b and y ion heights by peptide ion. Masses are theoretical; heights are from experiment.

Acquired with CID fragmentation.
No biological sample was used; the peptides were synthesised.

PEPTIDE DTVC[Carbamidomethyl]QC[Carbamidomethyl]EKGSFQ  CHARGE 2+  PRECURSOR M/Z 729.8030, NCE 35
217.08	12	b(2)
294.14	407	y(2)
316.15	43	b(3)
348.17	2	y(6)++
381.18	25	y(3)
428.19	57	y(7)++
438.20	100	y(4)
476.18	117	b(4)
492.22	13	y(8)++
511.21	11	b(8)++
539.72	69	b(9)++
566.29	293	y(5)
572.23	404	y(9)++
583.23	225	b(10)++
604.24	147	b(5)
621.77	371	y(10)++
656.77	757	b(11)++
672.29	344	y(11)++
695.34	178	y(6)
764.27	111	b(6)
855.37	356	y(7)
893.31	240	b(7)
983.43	235	y(8)
1021.41	257	b(8)
1078.43	146	b(9)
1143.46	333	y(9)
1165.46	999	b(10)
1242.52	21	y(10)
1312.53	884	b(11)

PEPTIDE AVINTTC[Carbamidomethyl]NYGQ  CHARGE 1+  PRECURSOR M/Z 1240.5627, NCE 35
367.16	4	y(3)
398.24	8	b(4)
481.20	14	y(4)
499.29	15	b(5)
600.34	25	b(6)
641.23	161	y(5)
742.28	207	y(6)
760.37	52	b(7)
843.33	114	y(7)
874.41	112	b(8)
957.37	265	y(8)
1037.47	999	b(9)
1070.46	246	y(9)
1094.49	224	b(10)
1169.53	12	y(10)

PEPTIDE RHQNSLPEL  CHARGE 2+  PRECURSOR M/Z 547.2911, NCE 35
261.14	10	y(2)
268.64	1	b(4)++
294.17	28	b(2)
312.15	11	b(5)++
358.20	653	y(3)
368.70	28	b(6)++
417.22	47	b(7)++
422.23	25	b(3)
469.24	2	y(8)++
471.28	28	y(4)
481.74	363	b(8)++
536.27	22	b(4)
558.31	2	y(5)
623.30	32	b(5)
672.36	8	y(6)
736.38	999	b(6)
800.41	17	y(7)
833.44	4	b(7)
937.47	1	y(8)
962.48	9	b(8)

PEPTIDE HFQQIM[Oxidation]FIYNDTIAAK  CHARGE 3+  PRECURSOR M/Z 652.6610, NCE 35
207.10	7	b(3)++
218.15	23	y(2)
252.16	8	y(5)++
271.13	10	b(4)++
285.13	14	b(2)
289.19	74	y(3)
327.67	69	b(5)++
366.70	21	y(7)++
401.19	342	b(6)++
402.27	44	y(4)
413.19	24	b(3)
448.23	169	y(8)++
474.72	447	b(7)++
503.32	66	y(5)
504.77	61	y(9)++
531.27	428	b(8)++
541.25	131	b(4)
578.31	181	y(10)++
612.80	395	b(9)++
618.35	141	y(6)
654.34	1	b(5)
669.82	68	b(10)++
708.37	29	y(12)++
727.33	45	b(11)++
732.39	309	y(7)
772.39	30	y(13)++
777.86	75	b(12)++
801.37	294	b(6)
834.40	134	b(13)++
836.42	17	y(14)++
869.92	247	b(14)++
895.45	999	y(8)
905.44	430	b(15)++
948.44	311	b(7)
1008.54	116	y(9)
1061.52	142	b(8)
1155.60	134	y(10)
1224.59	6	b(9)
1302.64	13	y(11)
1338.63	2	b(10)
1809.86	1	b(15)

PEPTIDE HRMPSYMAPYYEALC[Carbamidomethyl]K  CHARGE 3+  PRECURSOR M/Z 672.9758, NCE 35
210.62	5	y(3)++
213.11	6	b(3)++
246.14	8	y(4)++
294.17	20	b(2)
305.15	13	b(5)++
307.14	32	y(2)
386.68	89	b(6)++
392.19	17	y(6)++
420.23	25	y(3)
425.21	22	b(3)
452.20	324	b(7)++
473.72	89	y(7)++
487.72	999	b(8)++
491.26	73	y(4)
522.25	814	y(8)++
522.26	814	b(4)
536.25	115	b(9)++
557.77	182	y(9)++
609.29	80	b(5)
617.78	119	b(10)++
620.31	94	y(5)
623.29	68	y(10)++
699.31	81	b(11)++
748.33	37	y(12)++
763.83	70	b(12)++
772.36	132	b(6)
783.37	184	y(6)
796.86	24	y(13)++
799.35	67	b(13)++
855.89	50	b(14)++
862.38	37	y(14)++
903.40	122	b(7)
935.91	137	b(15)++
940.43	22	y(15)++
946.43	117	y(7)
974.43	506	b(8)
1043.49	739	y(8)
1071.49	7	b(9)
1114.52	96	y(9)
1234.55	5	b(10)
1245.56	16	y(10)
1408.63	4	y(11)

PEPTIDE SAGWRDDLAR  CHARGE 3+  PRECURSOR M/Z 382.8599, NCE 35
159.08	999	b(2)
175.12	18	y(1)
180.12	7	y(3)++
216.10	72	b(3)
237.64	9	y(4)++
246.16	90	y(2)
279.64	34	b(5)++
295.15	5	y(5)++
337.16	25	b(6)++
359.24	90	y(3)
373.20	242	y(6)++
394.67	29	b(7)++
402.18	32	b(4)
451.21	52	b(8)++
474.27	46	y(4)
486.73	52	b(9)++
530.27	609	y(9)++
558.28	3	b(5)
589.29	23	y(5)
673.31	3	b(6)
745.40	1	y(6)
788.33	7	b(7)
901.42	1	b(8)

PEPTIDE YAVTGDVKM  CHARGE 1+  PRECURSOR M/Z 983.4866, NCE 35
278.15	32	y(2)
334.18	489	b(3)
377.22	254	y(3)
435.22	156	b(4)
492.25	130	b(5)
492.25	130	y(4)
549.27	211	y(5)
607.27	999	b(6)
650.32	878	y(6)
706.34	999	b(7)
749.39	386	y(7)
820.42	79	y(8)
834.44	219	b(8)

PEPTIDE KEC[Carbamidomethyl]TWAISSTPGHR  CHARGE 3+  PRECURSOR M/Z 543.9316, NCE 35
175.12	30	y(1)
185.10	5	y(3)++
233.63	98	y(4)++
258.14	21	b(2)
260.12	6	b(4)++
284.15	49	y(5)++
312.18	11	y(2)
327.67	20	y(6)++
353.15	55	b(5)++
369.20	53	y(3)
371.19	110	y(7)++
388.67	84	b(6)++
418.18	25	b(3)
427.73	99	y(8)++
445.22	105	b(7)++
463.25	20	y(9)++
466.25	748	y(4)
488.73	102	b(8)++
519.22	38	b(4)
532.25	999	b(9)++
556.29	12	y(10)++
567.30	124	y(5)
582.77	21	b(10)++
606.81	14	y(11)++
631.30	6	b(11)++
654.33	210	y(6)
659.81	7	b(12)++
686.82	18	y(12)++
705.30	118	b(5)
728.34	36	b(13)++
741.36	344	y(7)
751.35	143	y(13)++
776.34	419	b(6)
854.45	39	y(8)
889.42	197	b(7)
925.48	11	y(9)
976.46	47	b(8)
1063.49	18	b(9)
1111.56	1	y(10)
1164.54	21	b(10)

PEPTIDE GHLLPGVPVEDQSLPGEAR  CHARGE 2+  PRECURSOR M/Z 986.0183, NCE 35
308.17	173	b(3)
375.20	2	y(3)
421.26	209	b(4)
432.22	2	y(4)
500.28	3	b(10)++
518.31	16	b(5)
529.27	196	y(5)
551.26	3	y(10)++
575.33	12	b(6)
642.36	21	y(6)
649.32	17	y(12)++
665.34	5	b(13)++
674.40	452	b(7)
727.37	2	y(14)++
729.39	24	y(7)
770.41	4	b(15)++
771.45	5	b(8)
775.89	166	y(15)++
832.44	104	y(16)++
857.45	111	y(8)
863.44	6	b(17)++
870.52	22	b(9)
888.98	43	y(17)++
898.96	8	b(18)++
957.51	18	y(18)++
972.47	22	y(9)
999.56	15	b(10)
1101.52	32	y(10)
1114.59	71	b(11)
1200.59	9	y(11)
1242.65	25	b(12)
1297.64	837	y(12)
1329.68	9	b(13)
1396.71	28	y(13)
1442.76	178	b(14)
1453.73	46	y(14)
1539.82	3	b(15)
1550.78	999	y(15)
1596.84	6	b(16)
1663.86	77	y(16)
1725.88	14	b(17)
1776.95	24	y(17)
1796.92	11	b(18)

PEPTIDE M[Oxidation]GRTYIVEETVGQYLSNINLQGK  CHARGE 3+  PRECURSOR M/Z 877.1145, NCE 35
280.16	8	y(5)++
313.14	14	b(5)++
332.19	141	y(3)
361.17	24	b(3)
369.68	12	b(6)++
419.22	15	b(7)++
437.24	16	y(8)++
445.28	89	y(4)
462.21	37	b(4)
548.26	43	b(9)++
559.32	327	y(5)
575.32	59	y(10)++
598.78	57	b(10)++
625.28	31	b(5)
639.35	232	y(11)++
648.32	57	b(11)++
672.40	139	y(6)
676.83	51	b(12)++
717.39	52	y(13)++
738.36	116	b(6)
740.86	173	b(13)++
767.91	150	y(14)++
786.45	291	y(7)
822.39	477	b(14)++
832.44	122	y(15)++
837.43	117	b(7)
896.96	25	y(16)++
922.45	165	b(16)++
946.49	42	y(17)++
966.47	67	b(8)
979.47	195	b(17)++
986.56	266	y(9)
1036.01	521	b(18)++
1084.57	57	y(19)++
1093.03	228	b(19)++
1095.51	77	b(9)
1135.09	31	y(20)++
1149.58	999	b(20)++
1149.63	999	y(10)
1196.56	67	b(10)
1213.60	923	b(21)++
1241.65	87	y(22)++
1242.12	87	b(22)++
1277.68	26	y(11)
1295.63	131	b(11)
1334.71	120	y(12)
1352.65	31	b(12)
1433.77	7	y(13)
1480.71	62	b(13)
1534.82	2	y(14)
1756.86	8	b(15)
1843.89	8	b(16)
1957.93	2	b(17)